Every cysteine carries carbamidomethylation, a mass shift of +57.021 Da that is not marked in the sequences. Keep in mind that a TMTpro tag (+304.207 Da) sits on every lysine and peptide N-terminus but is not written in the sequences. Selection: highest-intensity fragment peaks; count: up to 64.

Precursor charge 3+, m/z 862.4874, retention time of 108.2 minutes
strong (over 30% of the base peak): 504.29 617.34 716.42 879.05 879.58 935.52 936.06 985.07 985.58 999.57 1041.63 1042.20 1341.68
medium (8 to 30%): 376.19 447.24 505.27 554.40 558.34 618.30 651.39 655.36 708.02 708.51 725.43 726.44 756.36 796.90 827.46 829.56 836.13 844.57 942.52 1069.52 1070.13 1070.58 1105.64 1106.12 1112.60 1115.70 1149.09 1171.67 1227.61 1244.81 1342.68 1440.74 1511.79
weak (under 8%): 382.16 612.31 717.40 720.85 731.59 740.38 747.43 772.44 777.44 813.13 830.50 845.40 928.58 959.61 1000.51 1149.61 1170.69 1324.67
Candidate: LLAEIDGVEGLENVIVIGASNR, probability 99%
Modifications: only the fixed ones
Calculated mass: 2584.4397 Da
Bonds covered: 16 of 21
From protein: AAA ATPase forming ring-shaped complexes (arc, A0A291Q4L0)
Residues: 374-395
Organism: Streptomyces formicae
Cleavage: one end was not made by the enzyme
Residues the ladder does not order: L1-E4, G7-V8, N21-R22
Annotation:
ion	m/z
y3 +SNR	376.19
y4 +A	447.24
y5 +G	504.29
y6 +I	617.34
y7 +V	716.42
y9 +VI	928.58
y11 +EN	1171.67
y13 +GL	1341.68
b4	731.59
b5 +I	844.57
b6 +D	959.61
b8 +GV	1115.70
b8(2+)	558.34
b9 +E	1244.81
b10(2+) +G	651.39
b11(2+) +L	708.02
b12(2+) +E	772.44
b14(2+) +NV	879.05
b15(2+) +I	935.52
b16(2+) +V	985.07
b17(2+) +I	1041.63
b18(2+) +G	1070.13
b19(2+) +A	1106.12
b20(2+) +S	1149.09
y13-NH3	1324.67
y8 or b13(2+)	829.56
y5 13C	505.27
y6 13C	618.30
y7 13C	717.40
b5 13C	845.40
y13 13C	1342.68

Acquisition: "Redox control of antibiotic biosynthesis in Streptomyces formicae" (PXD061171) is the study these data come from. Sample species: Streptomyces formicae. Sample details: material: whole-cell biomass; medium: SFM agar; time: 5 days growth. Proteolysis was carried out with trypsin. Instrument and fragmentation method: Orbitrap Eclipse, CID. Fragment masses are of low resolution, good to about 0.5 m/z.